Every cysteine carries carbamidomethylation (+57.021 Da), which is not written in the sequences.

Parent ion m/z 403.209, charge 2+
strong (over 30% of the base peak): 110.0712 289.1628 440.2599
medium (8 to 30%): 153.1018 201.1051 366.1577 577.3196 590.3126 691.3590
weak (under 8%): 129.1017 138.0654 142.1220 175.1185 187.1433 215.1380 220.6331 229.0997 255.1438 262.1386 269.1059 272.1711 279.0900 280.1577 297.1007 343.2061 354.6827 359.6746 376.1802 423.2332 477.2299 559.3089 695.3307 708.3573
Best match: PMHPAPR
Match probability: 99%
Lower-ranked matches: nothing close
Molecular formula: C35H56N12O8S
Calculated mass: 804.4065 Da
Organism: Homo sapiens
What each peak is:
| m/z | ion |
|---|---|
| 110.07 | Imm-H |
| 175.12 | y1 |
| 201.11 | a2 |
| 220.63 | y4²⁺ |
| 229.10 | b2 |
| 255.14 | y2-NH3 |
| 269.11 | MH internal |
| 272.17 | y2 |
| 289.16 | y5²⁺ |
| 343.21 | y3 |
| 354.68 | y6²⁺ |
| 366.16 | b3 |
| 423.23 | y4-NH3 |
| 440.26 | y4 |
| 577.32 | y5 |
| 708.36 | y6 |

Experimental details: Sample source (organism): Homo sapiens. Note that fragmentation was by HCD.